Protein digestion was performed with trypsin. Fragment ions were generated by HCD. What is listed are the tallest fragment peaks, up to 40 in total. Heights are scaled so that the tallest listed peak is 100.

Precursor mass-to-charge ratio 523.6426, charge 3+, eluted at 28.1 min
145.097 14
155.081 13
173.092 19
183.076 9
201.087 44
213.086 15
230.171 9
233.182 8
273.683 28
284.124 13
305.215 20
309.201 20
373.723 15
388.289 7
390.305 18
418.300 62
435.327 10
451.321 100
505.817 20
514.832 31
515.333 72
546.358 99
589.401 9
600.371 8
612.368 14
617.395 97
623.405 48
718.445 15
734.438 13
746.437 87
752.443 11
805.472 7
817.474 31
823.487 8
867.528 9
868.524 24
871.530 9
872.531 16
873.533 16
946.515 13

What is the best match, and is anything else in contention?
[TMTpro]-LQAEAETAK[TMTpro] - secure

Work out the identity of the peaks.
451.321  y1
546.358  b2
617.395  b3
746.437  b4
418.300  b1
623.405  y3
201.087  int. AE
817.474  b5
305.215  cleaved tag
173.092  int. TA
390.305  a1
718.445  a4
145.097  int. TA-28
155.081  int. TA-18
734.438  y4-18
946.515  b6
752.443  y4
589.401  a3
183.076  int. AE-18
600.371  b3-17
823.487  y5
805.472  y5-18

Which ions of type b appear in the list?
b1, b2, b3, b4, b5 and b6.

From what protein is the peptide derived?
Sterile alpha motif domain-containing protein 12 (SAMD12, Q8N8I0), residues 56 to 64.